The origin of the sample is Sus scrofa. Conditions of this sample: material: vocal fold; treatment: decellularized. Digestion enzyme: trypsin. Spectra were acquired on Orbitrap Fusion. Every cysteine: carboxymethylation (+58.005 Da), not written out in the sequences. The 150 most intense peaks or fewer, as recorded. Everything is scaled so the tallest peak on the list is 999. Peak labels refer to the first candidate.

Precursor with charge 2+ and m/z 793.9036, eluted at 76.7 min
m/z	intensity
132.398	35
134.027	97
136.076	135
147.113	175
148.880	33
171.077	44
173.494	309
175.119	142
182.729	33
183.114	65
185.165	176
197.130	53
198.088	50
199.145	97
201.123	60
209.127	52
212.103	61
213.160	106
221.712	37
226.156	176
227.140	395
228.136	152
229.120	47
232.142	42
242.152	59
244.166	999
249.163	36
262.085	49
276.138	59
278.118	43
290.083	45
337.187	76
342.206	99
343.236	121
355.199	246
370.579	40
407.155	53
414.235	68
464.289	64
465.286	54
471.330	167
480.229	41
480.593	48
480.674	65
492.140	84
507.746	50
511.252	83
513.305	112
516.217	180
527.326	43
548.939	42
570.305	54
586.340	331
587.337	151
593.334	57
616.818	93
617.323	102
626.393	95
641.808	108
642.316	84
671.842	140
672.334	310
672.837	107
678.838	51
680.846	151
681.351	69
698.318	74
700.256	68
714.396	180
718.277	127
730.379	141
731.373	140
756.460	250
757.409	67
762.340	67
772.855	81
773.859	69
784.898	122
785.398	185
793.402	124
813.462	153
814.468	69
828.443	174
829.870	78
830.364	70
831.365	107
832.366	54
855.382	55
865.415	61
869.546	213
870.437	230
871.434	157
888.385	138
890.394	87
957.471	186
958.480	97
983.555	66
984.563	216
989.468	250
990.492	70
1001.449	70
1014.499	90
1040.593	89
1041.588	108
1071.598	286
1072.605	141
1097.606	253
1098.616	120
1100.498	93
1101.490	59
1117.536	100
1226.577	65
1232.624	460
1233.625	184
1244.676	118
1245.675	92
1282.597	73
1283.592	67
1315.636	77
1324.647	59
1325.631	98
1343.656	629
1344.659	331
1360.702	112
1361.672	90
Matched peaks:
147.113  y1
244.166  y2
343.236  y3
471.330  y4
756.460  y7
869.546  y8
984.563  y9
1071.598  y10
1232.624  y11
616.818  y11^2
1360.702  y12
680.846  y12^2
730.379  y13^2
227.140  b2
355.199  b3
516.217  b4
718.277  b6
831.365  b7
888.385  b8
1001.449  b9
1343.656  b12
672.334  b12^2
226.156  y2-H2O
671.842  y12-H2O^2
209.127  b2-H2O
337.187  b3-H2O
700.256  b6-H2O
1226.577  b11-H2O
1325.631  b12-H2O
199.145  a2
784.898  precursor-H2O^2
785.398  precursor-NH3^2
197.130  internal VP
201.123  internal DL-CO
228.136  internal VQ
229.120  internal DL
262.085  internal QC-CO
290.083  internal QC
414.235  internal GLDK
492.140  internal QCSD
617.323  y11^2 iso1
672.837  b12^2 iso1
681.351  y12^2 iso1
832.366  b7 iso1
1072.605  y10 iso1
1233.625  y11 iso1
1344.659  b12 iso1
Rank 1: (+27.99)-VVQCSDLGLDKVPK
Estimated probability: 85%
Elemental formula: C68H115N17O24S | Error: -6.0 ppm | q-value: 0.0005 | Precursor neutral mass: 1585.793 Da | Order not shown by the fragments: none